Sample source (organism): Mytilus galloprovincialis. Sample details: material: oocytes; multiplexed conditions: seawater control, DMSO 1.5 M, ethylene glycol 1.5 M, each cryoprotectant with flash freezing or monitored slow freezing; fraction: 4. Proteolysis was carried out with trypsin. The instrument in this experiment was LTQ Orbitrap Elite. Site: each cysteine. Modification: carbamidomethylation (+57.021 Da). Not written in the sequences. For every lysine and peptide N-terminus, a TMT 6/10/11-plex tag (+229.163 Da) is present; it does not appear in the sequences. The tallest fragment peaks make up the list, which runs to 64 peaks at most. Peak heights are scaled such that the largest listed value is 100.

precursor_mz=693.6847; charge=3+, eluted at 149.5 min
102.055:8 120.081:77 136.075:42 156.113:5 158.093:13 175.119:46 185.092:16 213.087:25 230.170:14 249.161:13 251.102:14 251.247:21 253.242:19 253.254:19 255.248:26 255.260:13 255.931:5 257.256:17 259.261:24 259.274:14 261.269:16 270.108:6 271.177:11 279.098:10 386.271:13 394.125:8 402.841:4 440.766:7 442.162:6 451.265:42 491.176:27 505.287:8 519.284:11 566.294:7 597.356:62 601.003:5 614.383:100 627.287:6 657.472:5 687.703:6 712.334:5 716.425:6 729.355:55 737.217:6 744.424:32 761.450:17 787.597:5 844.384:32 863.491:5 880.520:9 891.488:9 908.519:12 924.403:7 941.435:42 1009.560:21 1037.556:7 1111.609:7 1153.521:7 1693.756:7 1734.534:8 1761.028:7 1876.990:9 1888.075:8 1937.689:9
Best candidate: RLDFFETPDYDYLR [99%]
Calculated mass: 2078.0312 Da; Precursor mass error: +0.5 ppm; Intensity explained: 72%; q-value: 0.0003; Measured neutral mass: 2078.032 Da; Residues whose order the peaks leave open: L2-D3, Y12-L13
Annotation:
614.383: b3
120.081: Imm-F
597.356: b3-17
729.355: y5
175.119: y1
136.075: Imm-Y
451.265: y3
941.435: y7
844.384: y6
744.424: b4-17
491.176: int. PDYD
213.087: int. PD
1009.560: a6
761.450: b4
185.092: int. PD-28
251.102: int. DY-28
230.170: intact tag
158.093: y1-17
386.271: b1
908.519: b5
519.284: b6(2+)
271.177: y2-17
279.098: int. DY
880.520: a5
891.488: b5-17
102.055: Imm-E
394.125: int. DYD
924.403: y7-17
1153.521: y9-18
1037.556: b6
566.294: y4
442.162: int. YDY
712.334: y5-17